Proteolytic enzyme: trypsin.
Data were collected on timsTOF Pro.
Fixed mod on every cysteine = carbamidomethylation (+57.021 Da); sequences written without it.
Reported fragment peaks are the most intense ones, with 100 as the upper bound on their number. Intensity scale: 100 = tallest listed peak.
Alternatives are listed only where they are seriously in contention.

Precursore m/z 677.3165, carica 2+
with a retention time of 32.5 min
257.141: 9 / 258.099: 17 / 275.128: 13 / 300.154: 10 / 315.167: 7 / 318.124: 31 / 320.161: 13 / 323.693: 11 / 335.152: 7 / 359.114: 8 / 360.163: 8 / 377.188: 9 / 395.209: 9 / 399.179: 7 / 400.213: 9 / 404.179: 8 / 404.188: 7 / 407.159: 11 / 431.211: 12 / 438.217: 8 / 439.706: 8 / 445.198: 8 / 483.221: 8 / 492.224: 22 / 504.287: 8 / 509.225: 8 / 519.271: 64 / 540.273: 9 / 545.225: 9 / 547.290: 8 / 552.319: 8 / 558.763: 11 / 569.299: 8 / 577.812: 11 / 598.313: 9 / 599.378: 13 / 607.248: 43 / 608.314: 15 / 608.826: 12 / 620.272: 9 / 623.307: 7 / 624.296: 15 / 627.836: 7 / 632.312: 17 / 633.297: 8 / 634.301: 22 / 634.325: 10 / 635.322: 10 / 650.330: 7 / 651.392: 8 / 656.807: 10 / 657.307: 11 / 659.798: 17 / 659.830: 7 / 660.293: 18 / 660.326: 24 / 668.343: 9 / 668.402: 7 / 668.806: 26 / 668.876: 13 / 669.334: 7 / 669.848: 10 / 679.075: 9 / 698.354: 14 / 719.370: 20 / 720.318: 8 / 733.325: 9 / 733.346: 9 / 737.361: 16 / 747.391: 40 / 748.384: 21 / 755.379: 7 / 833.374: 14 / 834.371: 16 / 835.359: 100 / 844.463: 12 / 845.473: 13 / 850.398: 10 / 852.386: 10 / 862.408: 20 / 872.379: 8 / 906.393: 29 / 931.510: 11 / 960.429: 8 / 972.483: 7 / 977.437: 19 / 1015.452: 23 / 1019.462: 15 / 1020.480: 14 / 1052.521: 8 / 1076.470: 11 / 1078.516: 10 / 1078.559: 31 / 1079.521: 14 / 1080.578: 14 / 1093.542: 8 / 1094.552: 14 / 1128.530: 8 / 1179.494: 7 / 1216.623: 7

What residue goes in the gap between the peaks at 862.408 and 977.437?
It works out to 115.029, which fits aspartate (D) (residue mass 115.027).

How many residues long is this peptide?
It contains 11 residues.

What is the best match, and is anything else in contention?
  YGRDDLDAICR (confidence 99%)

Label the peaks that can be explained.
300.15: internal LDA
318.12: y2-NH3
335.15: y2
360.16: b3-NH3
377.19: b3
431.21: y3-NH3
492.22: b4
519.27: y4
558.76: y9-NH3^2+
607.25: b5
634.30: y5
668.81: precursor-NH3^2+
720.32: b6
747.39: y6
835.36: b7
862.41: y7
906.39: b8
977.44: y8
1019.46: b9
1179.49: b10